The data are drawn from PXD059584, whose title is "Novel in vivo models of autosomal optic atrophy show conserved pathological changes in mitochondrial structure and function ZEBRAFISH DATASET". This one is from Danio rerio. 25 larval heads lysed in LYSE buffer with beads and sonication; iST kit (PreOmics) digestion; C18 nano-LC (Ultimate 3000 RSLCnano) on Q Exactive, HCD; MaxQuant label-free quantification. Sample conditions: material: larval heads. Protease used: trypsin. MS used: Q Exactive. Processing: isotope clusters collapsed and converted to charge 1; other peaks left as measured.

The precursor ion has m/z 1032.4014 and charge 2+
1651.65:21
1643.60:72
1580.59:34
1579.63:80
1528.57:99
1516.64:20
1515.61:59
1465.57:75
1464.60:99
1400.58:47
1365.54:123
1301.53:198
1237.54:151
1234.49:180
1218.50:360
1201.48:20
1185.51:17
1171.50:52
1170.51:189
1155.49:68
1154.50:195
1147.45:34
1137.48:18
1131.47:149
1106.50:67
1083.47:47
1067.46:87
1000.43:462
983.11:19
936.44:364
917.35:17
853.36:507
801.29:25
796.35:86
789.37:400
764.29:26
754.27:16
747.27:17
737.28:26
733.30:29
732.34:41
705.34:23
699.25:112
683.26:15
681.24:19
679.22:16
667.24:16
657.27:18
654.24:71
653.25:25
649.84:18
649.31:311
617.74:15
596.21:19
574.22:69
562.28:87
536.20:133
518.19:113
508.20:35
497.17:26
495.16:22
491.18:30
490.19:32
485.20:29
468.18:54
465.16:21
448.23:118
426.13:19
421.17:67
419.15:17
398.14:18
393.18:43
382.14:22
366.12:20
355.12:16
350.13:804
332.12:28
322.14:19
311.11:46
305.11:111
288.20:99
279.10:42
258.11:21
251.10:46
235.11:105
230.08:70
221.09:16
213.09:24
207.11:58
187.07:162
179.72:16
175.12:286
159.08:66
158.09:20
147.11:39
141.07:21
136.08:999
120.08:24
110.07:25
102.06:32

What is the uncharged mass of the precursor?
Mass (neutral) 2062.788 Da, computed as (m/z − 1.00728) × 2.

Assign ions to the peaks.
136.08: Y immonium
350.13: b3
853.36: y7
1000.43: y8
789.37: y7-CH4SO
936.44: y8-CH4SO
1218.50: y10
649.31: y5
175.12: y1
1301.53: y11-CH4SO
1154.50: y10-CH4SO
187.07: b2
1131.47: y9
536.20: b5
1365.54: y11
448.23: y3
518.19: b5-H2O
699.25: b6
235.11: internal YA
288.20: y2
1464.60: y12-CH4SO
562.28: y4
796.35: y6
1579.63: y13-CH4SO
421.17: b4
159.08: a2
207.11: internal YA-CO
251.10: internal DY-CO
311.11: internal YM(+15.99)
393.18: a4
279.10: internal DY
508.20: a5
102.06: E immonium
332.12: b3-H2O
497.17: internal ADYM(+15.99)
120.08: F immonium
158.09: y1-NH3
366.12: internal M(+15.99)SM
1201.48: y10-NH3
322.14: a3
426.13: internal DYM(+15.99)
398.14: internal YM(+15.99)S

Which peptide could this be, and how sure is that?
1. GEYADYM(+15.99)SMFGM(+15.99)SNC(+57.02)IR - 99%

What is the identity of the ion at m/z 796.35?
The ion y6 accounts for m/z 796.35: the last 6 residues (MSNCIR), charge 1+.

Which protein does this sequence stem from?
Crystallin, gamma M2d2 (crygm2d2, A0A8M1N9H1), residues 62 to 78; number of other genes with the same peptide: 3.

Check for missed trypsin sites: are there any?
Zero missed sites.